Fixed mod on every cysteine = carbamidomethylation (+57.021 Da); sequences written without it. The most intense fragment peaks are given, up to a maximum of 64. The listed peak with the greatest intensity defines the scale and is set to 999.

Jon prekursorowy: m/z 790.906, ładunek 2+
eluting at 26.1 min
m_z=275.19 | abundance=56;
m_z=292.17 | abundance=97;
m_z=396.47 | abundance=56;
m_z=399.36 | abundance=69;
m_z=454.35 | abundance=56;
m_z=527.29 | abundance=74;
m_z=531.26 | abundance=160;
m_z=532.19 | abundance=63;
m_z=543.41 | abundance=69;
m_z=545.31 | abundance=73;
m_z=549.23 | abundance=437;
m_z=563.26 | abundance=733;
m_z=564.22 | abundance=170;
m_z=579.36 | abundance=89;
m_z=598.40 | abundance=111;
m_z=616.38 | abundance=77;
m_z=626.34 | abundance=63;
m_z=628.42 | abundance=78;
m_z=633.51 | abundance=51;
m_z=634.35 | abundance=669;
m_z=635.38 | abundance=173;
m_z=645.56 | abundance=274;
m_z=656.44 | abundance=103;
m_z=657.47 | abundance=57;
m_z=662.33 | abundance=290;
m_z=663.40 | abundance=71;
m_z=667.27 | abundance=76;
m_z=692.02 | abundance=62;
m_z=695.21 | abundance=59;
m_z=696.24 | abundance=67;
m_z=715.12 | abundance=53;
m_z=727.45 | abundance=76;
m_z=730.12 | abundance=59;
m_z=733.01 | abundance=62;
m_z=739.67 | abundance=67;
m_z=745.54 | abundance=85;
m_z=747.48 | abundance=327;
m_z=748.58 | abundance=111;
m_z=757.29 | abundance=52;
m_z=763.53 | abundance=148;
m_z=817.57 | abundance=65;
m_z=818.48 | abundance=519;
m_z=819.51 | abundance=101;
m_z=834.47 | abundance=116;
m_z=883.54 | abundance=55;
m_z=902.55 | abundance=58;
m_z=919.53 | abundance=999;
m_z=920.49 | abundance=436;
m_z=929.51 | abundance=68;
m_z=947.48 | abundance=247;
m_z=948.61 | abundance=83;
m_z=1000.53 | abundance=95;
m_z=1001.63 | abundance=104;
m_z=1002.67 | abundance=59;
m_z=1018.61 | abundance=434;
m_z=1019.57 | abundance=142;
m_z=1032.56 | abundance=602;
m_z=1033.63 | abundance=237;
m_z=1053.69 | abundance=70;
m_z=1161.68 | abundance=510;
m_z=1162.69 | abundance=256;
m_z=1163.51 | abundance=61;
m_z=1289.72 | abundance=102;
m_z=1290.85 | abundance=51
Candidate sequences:
1. M(diox)QKEITALAPSTMK (leaning, 80%)
2. none of these (doubtful, 20%)
Marked peaks: 919.53 (y9), 563.26 (y5), 634.35 (y6), 1032.56 (y10), 818.48 (y8), 1161.68 (y11), 549.23 (b4), 920.49 (y9 isotope), 1018.61 (b9), 747.48 (y7), 662.33 (b5), 645.56 (y12++), 1162.69 (y11 isotope), 947.48 (b8), 1033.63 (y10 isotope), 635.38 (y6 isotope), 564.22 (y5 isotope), 531.26 (b4-H2O), 763.53 (b6), 1019.57 (b9 isotope), 834.47 (b7), 748.58 (y7 isotope), 1289.72 (y12), 819.51 (y8 isotope), 292.17 (b2), 1000.53 (b9-H2O), 948.61 (b8 isotope), 616.38 (y6-H2O), 545.31 (y5-H2O), 663.40 (b5 isotope), 929.51 (b8-H2O), 902.55 (y9-NH3), 275.19 (b2-NH3), 1290.85 (y12 isotope)

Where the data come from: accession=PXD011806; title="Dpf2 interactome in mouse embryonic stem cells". Sample organism: Mus musculus. Recorded for this sample: strain: E14; material: embryonic stem cells; extract: formaldehyde cross-linked FLAG affinity purification eluate, all gel bands. Digestion enzyme: trypsin. The fragmentation method was CID, and the measurements were made on LTQ Orbitrap Velos. Fragment m/z values are accurate only to about 0.5.